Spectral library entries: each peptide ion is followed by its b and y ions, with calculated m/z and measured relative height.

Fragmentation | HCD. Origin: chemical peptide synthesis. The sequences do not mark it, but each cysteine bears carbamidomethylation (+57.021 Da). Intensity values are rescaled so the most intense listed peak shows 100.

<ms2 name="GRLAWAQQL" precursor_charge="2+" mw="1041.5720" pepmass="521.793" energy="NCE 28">
<data>
<peak x="132.102" ab="11" annotation="y1"/>
<peak x="214.130" ab="4" annotation="b2"/>
<peak x="260.160" ab="26" annotation="y2"/>
<peak x="292.669" ab="2" annotation="b5 2+"/>
<peak x="327.214" ab="3" annotation="b3"/>
<peak x="328.187" ab="30" annotation="b6 2+"/>
<peak x="388.219" ab="4" annotation="y3"/>
<peak x="392.217" ab="26" annotation="b7 2+"/>
<peak x="398.251" ab="21" annotation="b4"/>
<peak x="456.246" ab="14" annotation="b8 2+"/>
<peak x="459.256" ab="2" annotation="y4"/>
<peak x="584.330" ab="61" annotation="b5"/>
<peak x="645.336" ab="1" annotation="y5"/>
<peak x="655.367" ab="82" annotation="b6"/>
<peak x="783.426" ab="100" annotation="b7"/>
<peak x="911.485" ab="18" annotation="b8"/>
</data>
</ms2>

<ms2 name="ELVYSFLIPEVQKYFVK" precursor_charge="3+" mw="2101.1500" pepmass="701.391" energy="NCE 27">
<data>
<peak x="147.113" ab="17" annotation="y1"/>
<peak x="197.128" ab="24" annotation="y3 2+"/>
<peak x="243.134" ab="100" annotation="b2"/>
<peak x="246.181" ab="3" annotation="y2"/>
<peak x="342.202" ab="31" annotation="b3"/>
<peak x="393.250" ab="4" annotation="y3"/>
<peak x="456.271" ab="2" annotation="y7 2+"/>
<peak x="505.266" ab="3" annotation="b4"/>
<peak x="569.319" ab="93" annotation="y9 2+"/>
<peak x="592.298" ab="3" annotation="b5"/>
<peak x="625.861" ab="30" annotation="y10 2+"/>
<peak x="682.403" ab="29" annotation="y11 2+"/>
<peak x="684.408" ab="11" annotation="y5"/>
<peak x="755.937" ab="45" annotation="y12 2+"/>
<peak x="799.453" ab="97" annotation="y13 2+"/>
<peak x="812.466" ab="4" annotation="y6"/>
<peak x="852.450" ab="5" annotation="b7"/>
<peak x="855.461" ab="6" annotation="b14 2+"/>
<peak x="880.985" ab="86" annotation="y14 2+"/>
<peak x="930.519" ab="42" annotation="y15 2+"/>
<peak x="1137.630" ab="59" annotation="y9"/>
<peak x="1250.714" ab="4" annotation="y10"/>
</data>
</ms2>

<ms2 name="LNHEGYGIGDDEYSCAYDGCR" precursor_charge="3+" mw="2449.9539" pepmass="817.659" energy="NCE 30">
<data>
<peak x="175.119" ab="15" annotation="y1"/>
<peak x="228.134" ab="3" annotation="b2"/>
<peak x="335.150" ab="5" annotation="y2"/>
<peak x="365.193" ab="11" annotation="b3"/>
<peak x="392.171" ab="79" annotation="y3"/>
<peak x="451.168" ab="11" annotation="y7 2+"/>
<peak x="494.236" ab="11" annotation="b4"/>
<peak x="494.684" ab="5" annotation="y8 2+"/>
<peak x="507.198" ab="46" annotation="y4"/>
<peak x="551.257" ab="10" annotation="b5"/>
<peak x="576.216" ab="3" annotation="y9 2+"/>
<peak x="586.254" ab="10" annotation="b11 2+"/>
<peak x="650.776" ab="5" annotation="b12 2+"/>
<peak x="670.261" ab="81" annotation="y5"/>
<peak x="714.321" ab="21" annotation="b6"/>
<peak x="732.307" ab="4" annotation="b13 2+"/>
<peak x="741.298" ab="78" annotation="y6"/>
<peak x="771.342" ab="33" annotation="b7"/>
<peak x="884.426" ab="31" annotation="b8"/>
<peak x="901.329" ab="63" annotation="y7"/>
<peak x="941.448" ab="8" annotation="b9"/>
<peak x="988.361" ab="100" annotation="y8"/>
<peak x="1056.474" ab="8" annotation="b10"/>
<peak x="1151.424" ab="26" annotation="y9"/>
<peak x="1171.501" ab="15" annotation="b11"/>
<peak x="1280.467" ab="4" annotation="y10"/>
<peak x="1300.544" ab="29" annotation="b12"/>
<peak x="1463.607" ab="5" annotation="b13"/>
</data>
</ms2>

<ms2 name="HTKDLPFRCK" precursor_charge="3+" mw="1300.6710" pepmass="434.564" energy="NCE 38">
<data>
<peak x="147.113" ab="87" annotation="y1"/>
<peak x="239.114" ab="32" annotation="b2"/>
<peak x="241.622" ab="17" annotation="b4 2+"/>
<peak x="307.143" ab="11" annotation="y2"/>
<peak x="354.187" ab="21" annotation="y5 2+"/>
<peak x="463.245" ab="14" annotation="y3"/>
<peak x="610.313" ab="62" annotation="y4"/>
<peak x="707.366" ab="100" annotation="y5"/>
<peak x="820.450" ab="26" annotation="y6"/>
<peak x="935.477" ab="11" annotation="y7"/>
</data>
</ms2>

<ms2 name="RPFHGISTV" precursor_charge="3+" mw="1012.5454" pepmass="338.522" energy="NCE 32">
<data>
<peak x="110.071" ab="42" annotation="immonium H"/>
<peak x="118.086" ab="38" annotation="y1"/>
<peak x="254.161" ab="17" annotation="b2"/>
<peak x="269.648" ab="97" annotation="b4 2+"/>
<peak x="298.159" ab="100" annotation="b5 2+"/>
<peak x="354.701" ab="10" annotation="b6 2+"/>
<peak x="398.217" ab="10" annotation="b7 2+"/>
<peak x="401.230" ab="34" annotation="b3"/>
<peak x="538.288" ab="21" annotation="b4"/>
<peak x="595.310" ab="88" annotation="b5"/>
<peak x="708.394" ab="5" annotation="b6"/>
</data>
</ms2>

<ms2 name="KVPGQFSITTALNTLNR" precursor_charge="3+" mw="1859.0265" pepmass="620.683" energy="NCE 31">
<data>
<peak x="175.119" ab="7" annotation="y1"/>
<peak x="228.171" ab="14" annotation="b2"/>
<peak x="289.162" ab="13" annotation="y2"/>
<peak x="329.190" ab="6" annotation="b6 2+"/>
<peak x="365.714" ab="2" annotation="y6 2+"/>
<peak x="372.706" ab="7" annotation="b7 2+"/>
<peak x="401.233" ab="2" annotation="y7 2+"/>
<peak x="402.246" ab="17" annotation="y3"/>
<peak x="429.248" ab="2" annotation="b8 2+"/>
<peak x="451.756" ab="2" annotation="y8 2+"/>
<peak x="479.771" ab="8" annotation="b9 2+"/>
<peak x="503.294" ab="32" annotation="y4"/>
<peak x="510.303" ab="6" annotation="b5"/>
<peak x="530.295" ab="1" annotation="b10 2+"/>
<peak x="565.814" ab="7" annotation="b11 2+"/>
<peak x="617.337" ab="100" annotation="y5"/>
<peak x="622.356" ab="4" annotation="b12 2+"/>
<peak x="657.372" ab="7" annotation="b6"/>
<peak x="730.421" ab="75" annotation="y6"/>
<peak x="744.404" ab="17" annotation="b7"/>
<peak x="801.458" ab="43" annotation="y7"/>
<peak x="816.939" ab="6" annotation="y15 2+"/>
<peak x="857.488" ab="19" annotation="b8"/>
<peak x="902.505" ab="37" annotation="y8"/>
<peak x="958.536" ab="8" annotation="b9"/>
<peak x="1003.553" ab="31" annotation="y9"/>
<peak x="1059.583" ab="4" annotation="b10"/>
<peak x="1116.637" ab="2" annotation="y10"/>
<peak x="1130.620" ab="17" annotation="b11"/>
<peak x="1203.669" ab="2" annotation="y11"/>
<peak x="1243.704" ab="2" annotation="b12"/>
</data>
</ms2>

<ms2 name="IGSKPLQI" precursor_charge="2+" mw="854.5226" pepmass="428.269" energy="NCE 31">
<data>
<peak x="132.102" ab="42" annotation="y1"/>
<peak x="171.113" ab="30" annotation="b2"/>
<peak x="242.150" ab="40" annotation="b5 2+"/>
<peak x="258.145" ab="3" annotation="b3"/>
<peak x="260.160" ab="28" annotation="y2"/>
<peak x="298.692" ab="4" annotation="b6 2+"/>
<peak x="362.721" ab="2" annotation="b7 2+"/>
<peak x="373.245" ab="4" annotation="y3"/>
<peak x="386.240" ab="7" annotation="b4"/>
<peak x="470.297" ab="100" annotation="y4"/>
<peak x="483.293" ab="20" annotation="b5"/>
<peak x="596.377" ab="24" annotation="b6"/>
<peak x="598.392" ab="13" annotation="y5"/>
<peak x="685.424" ab="20" annotation="y6"/>
<peak x="724.435" ab="31" annotation="b7"/>
<peak x="742.446" ab="100" annotation="y7"/>
</data>
</ms2>

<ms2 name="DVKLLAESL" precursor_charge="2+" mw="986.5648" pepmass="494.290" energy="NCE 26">
<data>
<peak x="132.102" ab="58" annotation="y1"/>
<peak x="215.103" ab="11" annotation="b2"/>
<peak x="219.134" ab="100" annotation="y2"/>
<peak x="419.214" ab="6" annotation="y4"/>
<peak x="456.282" ab="11" annotation="b4"/>
<peak x="569.366" ab="22" annotation="b5"/>
<peak x="640.403" ab="11" annotation="b6"/>
<peak x="769.445" ab="35" annotation="b7"/>
<peak x="773.477" ab="29" annotation="y7"/>
<peak x="856.477" ab="36" annotation="b8"/>
</data>
</ms2>

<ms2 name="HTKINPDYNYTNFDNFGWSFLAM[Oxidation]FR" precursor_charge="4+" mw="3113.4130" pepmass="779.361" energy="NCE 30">
<data>
<peak x="175.119" ab="25" annotation="y1"/>
<peak x="239.114" ab="14" annotation="b2"/>
<peak x="322.187" ab="12" annotation="y2"/>
<peak x="469.223" ab="22" annotation="y3"/>
<peak x="485.243" ab="11" annotation="b8 2+"/>
<peak x="540.260" ab="78" annotation="y4"/>
<peak x="542.265" ab="14" annotation="b9 2+"/>
<peak x="594.336" ab="21" annotation="b5"/>
<peak x="623.796" ab="24" annotation="b10 2+"/>
<peak x="653.344" ab="54" annotation="y5"/>
<peak x="674.320" ab="20" annotation="b11 2+"/>
<peak x="731.341" ab="17" annotation="b12 2+"/>
<peak x="800.412" ab="71" annotation="y6"/>
<peak x="862.389" ab="36" annotation="b14 2+"/>
<peak x="887.444" ab="100" annotation="y7"/>
<peak x="919.411" ab="42" annotation="b15 2+"/>
<peak x="1021.456" ab="22" annotation="b17 2+"/>
<peak x="1073.524" ab="30" annotation="y8"/>
<peak x="1130.545" ab="33" annotation="y9"/>
</data>
</ms2>

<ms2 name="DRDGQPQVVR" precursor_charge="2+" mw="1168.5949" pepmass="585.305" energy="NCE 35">
<data>
<peak x="175.119" ab="30" annotation="y1"/>
<peak x="272.135" ab="7" annotation="b2"/>
<peak x="274.187" ab="4" annotation="y2"/>
<peak x="286.625" ab="1" annotation="b5 2+"/>
<peak x="299.687" ab="1" annotation="y5 2+"/>
<peak x="335.151" ab="2" annotation="b6 2+"/>
<peak x="373.256" ab="3" annotation="y3"/>
<peak x="387.162" ab="12" annotation="b3"/>
<peak x="399.180" ab="6" annotation="b7 2+"/>
<peak x="444.184" ab="5" annotation="b4"/>
<peak x="448.715" ab="5" annotation="b8 2+"/>
<peak x="498.249" ab="1" annotation="b9 2+"/>
<peak x="501.314" ab="1" annotation="y4"/>
<peak x="527.791" ab="100" annotation="y9 2+"/>
<peak x="572.242" ab="17" annotation="b5"/>
<peak x="598.367" ab="32" annotation="y5"/>
<peak x="726.426" ab="1" annotation="y6"/>
<peak x="783.447" ab="21" annotation="y7"/>
<peak x="797.354" ab="10" annotation="b7"/>
<peak x="896.422" ab="12" annotation="b8"/>
<peak x="898.474" ab="16" annotation="y8"/>
<peak x="995.490" ab="10" annotation="b9"/>
</data>
</ms2>

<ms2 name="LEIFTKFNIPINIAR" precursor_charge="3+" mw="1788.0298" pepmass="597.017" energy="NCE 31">
<data>
<peak x="175.119" ab="6" annotation="y1"/>
<peak x="243.134" ab="78" annotation="b2"/>
<peak x="246.156" ab="4" annotation="y2"/>
<peak x="293.687" ab="1" annotation="y5 2+"/>
<peak x="342.214" ab="44" annotation="y6 2+"/>
<peak x="356.218" ab="9" annotation="b3"/>
<peak x="398.756" ab="1" annotation="y7 2+"/>
<peak x="440.252" ab="1" annotation="b7 2+"/>
<peak x="473.283" ab="25" annotation="y4"/>
<peak x="497.274" ab="2" annotation="b8 2+"/>
<peak x="503.286" ab="5" annotation="b4"/>
<peak x="529.311" ab="1" annotation="y9 2+"/>
<peak x="553.816" ab="1" annotation="b9 2+"/>
<peak x="586.367" ab="12" annotation="y5"/>
<peak x="593.359" ab="9" annotation="y10 2+"/>
<peak x="602.342" ab="1" annotation="b10 2+"/>
<peak x="604.334" ab="5" annotation="b5"/>
<peak x="643.883" ab="11" annotation="y11 2+"/>
<peak x="683.420" ab="100" annotation="y6"/>
<peak x="717.417" ab="15" annotation="y12 2+"/>
<peak x="732.429" ab="1" annotation="b6"/>
<peak x="773.959" ab="22" annotation="y13 2+"/>
<peak x="796.504" ab="5" annotation="y7"/>
<peak x="838.480" ab="6" annotation="y14 2+"/>
<peak x="879.497" ab="2" annotation="b7"/>
<peak x="910.547" ab="9" annotation="y8"/>
<peak x="993.540" ab="11" annotation="b8"/>
<peak x="1057.615" ab="12" annotation="y9"/>
<peak x="1106.625" ab="3" annotation="b9"/>
<peak x="1185.710" ab="2" annotation="y10"/>
<peak x="1286.758" ab="1" annotation="y11"/>
</data>
</ms2>

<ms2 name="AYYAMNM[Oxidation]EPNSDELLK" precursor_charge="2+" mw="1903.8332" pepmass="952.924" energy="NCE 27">
<data>
<peak x="147.113" ab="12" annotation="y1"/>
<peak x="235.108" ab="24" annotation="b2"/>
<peak x="260.197" ab="11" annotation="y2"/>
<peak x="373.281" ab="6" annotation="y3"/>
<peak x="398.171" ab="39" annotation="b3"/>
<peak x="469.208" ab="32" annotation="b4"/>
<peak x="502.324" ab="7" annotation="y4"/>
<peak x="596.282" ab="1" annotation="y10 2+"/>
<peak x="600.249" ab="7" annotation="b5"/>
<peak x="617.350" ab="4" annotation="y5"/>
<peak x="653.303" ab="8" annotation="y11 2+"/>
<peak x="704.383" ab="5" annotation="y6"/>
<peak x="714.292" ab="4" annotation="b6"/>
<peak x="718.823" ab="13" annotation="y12 2+"/>
<peak x="754.342" ab="15" annotation="y13 2+"/>
<peak x="818.425" ab="3" annotation="y7"/>
<peak x="835.874" ab="32" annotation="y14 2+"/>
<peak x="861.327" ab="9" annotation="b7"/>
<peak x="915.478" ab="100" annotation="y8"/>
<peak x="917.405" ab="3" annotation="y15 2+"/>
<peak x="990.370" ab="13" annotation="b8"/>
<peak x="1044.521" ab="38" annotation="y9"/>
<peak x="1191.556" ab="19" annotation="y10"/>
<peak x="1305.599" ab="40" annotation="y11"/>
<peak x="1436.640" ab="27" annotation="y12"/>
<peak x="1507.677" ab="15" annotation="y13"/>
<peak x="1532.567" ab="1" annotation="b13"/>
<peak x="1645.651" ab="1" annotation="b14"/>
<peak x="1670.740" ab="2" annotation="y14"/>
</data>
</ms2>